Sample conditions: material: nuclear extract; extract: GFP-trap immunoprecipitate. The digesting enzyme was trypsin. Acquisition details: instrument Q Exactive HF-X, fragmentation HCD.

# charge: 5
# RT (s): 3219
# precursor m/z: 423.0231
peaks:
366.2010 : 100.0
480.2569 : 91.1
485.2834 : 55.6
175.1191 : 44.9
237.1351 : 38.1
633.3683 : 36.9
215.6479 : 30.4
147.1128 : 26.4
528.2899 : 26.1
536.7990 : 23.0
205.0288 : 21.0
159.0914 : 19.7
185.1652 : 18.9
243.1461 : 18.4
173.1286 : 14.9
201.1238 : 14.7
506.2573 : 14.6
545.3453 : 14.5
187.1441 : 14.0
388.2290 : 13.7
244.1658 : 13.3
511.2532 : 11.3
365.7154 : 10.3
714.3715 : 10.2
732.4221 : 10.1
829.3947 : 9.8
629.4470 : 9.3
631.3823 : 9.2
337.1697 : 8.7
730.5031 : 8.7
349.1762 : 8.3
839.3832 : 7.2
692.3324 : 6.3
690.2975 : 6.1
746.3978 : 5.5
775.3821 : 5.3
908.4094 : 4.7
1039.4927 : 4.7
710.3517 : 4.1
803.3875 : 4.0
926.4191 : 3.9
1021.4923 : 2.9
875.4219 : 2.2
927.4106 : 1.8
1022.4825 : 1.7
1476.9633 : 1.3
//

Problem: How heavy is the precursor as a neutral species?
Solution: Computed: 2110.079 Da. Method: (m/z − 1.00728) × 5.

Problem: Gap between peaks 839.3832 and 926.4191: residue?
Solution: Between the peaks lies a gap of 87.0359, matching serine (S), for which the residue mass is 87.0320.

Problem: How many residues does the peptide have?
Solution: It has 17 residues.

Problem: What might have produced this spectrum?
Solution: VHTDKEESLLLDWDRVR, 99%

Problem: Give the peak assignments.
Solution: imm. W = 159.0914; internal SL-CO = 173.1286; y1 = 175.1191; internal SL = 201.1238; y3++ = 215.6479; b2 = 237.1351; y5++ = 366.2010; y7++ = 480.2569; b9-H2O++ = 511.2532; y4-NH3 = 528.2899; y8++ = 536.7990; b6-H2O = 692.3324; b6 = 710.3517; y5-NH3 = 714.3715; b13-NH3++ = 775.3821; y6-NH3 = 829.3947; b7 = 839.3832; b8-H2O = 908.4094; b8 = 926.4191; b9-H2O = 1021.4923; b9-NH3 = 1022.4825

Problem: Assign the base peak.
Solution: The ion at m/z 366.2010 is y5++, corresponding to the last 5 residues (WDRVR), charge 2+.

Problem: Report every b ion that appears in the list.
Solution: b2, b6, b7 and b8.

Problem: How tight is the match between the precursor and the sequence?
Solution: Calculated m/z: 423.0234; error: -0.8 ppm.

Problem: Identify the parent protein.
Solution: DNA topoisomerase 3-beta-1 (Top3b, Q9Z321), residues 247 to 263.